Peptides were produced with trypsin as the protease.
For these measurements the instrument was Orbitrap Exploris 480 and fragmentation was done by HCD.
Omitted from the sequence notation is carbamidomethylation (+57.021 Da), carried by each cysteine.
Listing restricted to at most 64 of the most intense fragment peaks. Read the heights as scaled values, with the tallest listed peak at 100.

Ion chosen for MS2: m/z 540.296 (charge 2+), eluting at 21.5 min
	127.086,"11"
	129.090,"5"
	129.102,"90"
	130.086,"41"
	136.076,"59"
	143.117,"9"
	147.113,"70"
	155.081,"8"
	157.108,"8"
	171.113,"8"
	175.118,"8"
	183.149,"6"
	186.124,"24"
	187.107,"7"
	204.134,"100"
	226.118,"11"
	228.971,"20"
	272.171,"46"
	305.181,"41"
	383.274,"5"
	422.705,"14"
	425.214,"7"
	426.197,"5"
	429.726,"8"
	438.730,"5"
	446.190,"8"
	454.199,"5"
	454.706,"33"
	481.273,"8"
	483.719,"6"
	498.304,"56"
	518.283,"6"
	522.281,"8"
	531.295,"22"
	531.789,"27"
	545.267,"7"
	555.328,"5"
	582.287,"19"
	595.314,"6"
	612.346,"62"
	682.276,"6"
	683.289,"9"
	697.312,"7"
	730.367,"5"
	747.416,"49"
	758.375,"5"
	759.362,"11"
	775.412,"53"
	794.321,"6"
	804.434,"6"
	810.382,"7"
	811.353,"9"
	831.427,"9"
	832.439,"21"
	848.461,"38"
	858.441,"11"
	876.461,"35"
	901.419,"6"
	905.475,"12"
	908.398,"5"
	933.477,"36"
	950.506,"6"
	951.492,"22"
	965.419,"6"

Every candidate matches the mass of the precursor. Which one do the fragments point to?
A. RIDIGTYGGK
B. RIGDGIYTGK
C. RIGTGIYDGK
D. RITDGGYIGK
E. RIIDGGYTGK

Candidate E.

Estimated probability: 99%
Peak identities:
y(2) 204.13
y(1)-H2O 129.10
y(1) 147.11
b(6) 612.35
immonium Y 136.08
b(4) 498.30
b(7) 775.41
a(7) 747.42
y(3) 305.18
y(1)-NH3 130.09
a(8) 848.46
b(9) 933.48
b(8) 876.46
prec-NH3++ 531.79
y(2)-H2O 186.12
prec-H2O++ 531.30
y(6) 582.29
y(9)-H2O 905.48
b(8)-H2O 858.44
b(8)-H2O++ 429.73
b(4)-NH3 481.27
y(7) 697.31
y(2)-NH3 187.11
b(6)-NH3 595.31
b(3) 383.27
b(8)++ 438.73
b(7)-NH3 758.38
b(5) 555.33